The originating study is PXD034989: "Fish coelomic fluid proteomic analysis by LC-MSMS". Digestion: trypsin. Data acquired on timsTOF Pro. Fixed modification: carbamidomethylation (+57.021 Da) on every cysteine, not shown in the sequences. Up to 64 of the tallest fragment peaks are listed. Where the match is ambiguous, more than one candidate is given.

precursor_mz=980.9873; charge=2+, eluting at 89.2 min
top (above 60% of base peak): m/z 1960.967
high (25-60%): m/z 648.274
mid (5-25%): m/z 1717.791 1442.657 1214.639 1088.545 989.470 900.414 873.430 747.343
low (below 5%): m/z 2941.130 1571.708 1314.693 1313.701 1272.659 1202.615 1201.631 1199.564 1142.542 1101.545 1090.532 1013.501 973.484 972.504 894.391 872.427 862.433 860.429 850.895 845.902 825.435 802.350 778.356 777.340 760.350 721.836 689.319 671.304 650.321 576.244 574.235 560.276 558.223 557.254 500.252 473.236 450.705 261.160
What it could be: {"FPLDSEALVELVPTDCR": "firm, 98%"}
Mods: only the fixed ones | Elemental formula: C86H137N21O29S | Calculated monoisotopic mass: 1959.9612 Da | Precursor error: -0.6 ppm | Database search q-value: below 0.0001 | Protein: Complement component 5 (c5, A0A8C9XJE4) | Stretches of unproven order: F1-D4, P13-R17
Assigned peaks:
- 1960.967: precursor
- 648.274: y(5)
- 989.470: y(8)
- 747.343: y(6)
- 873.430: b(8)
- 1214.639: b(11)
- 1088.545: y(9)
- 972.504: b(9)
- 760.350: b(7)
- 860.429: y(7)
- 689.319: b(6)
- 1101.545: b(10)
- 671.304: b(6)-H2O
- 1313.701: b(12)
- 1272.659: y(11)
- 1201.631: y(10)
- 560.276: b(5)
- 473.236: b(4)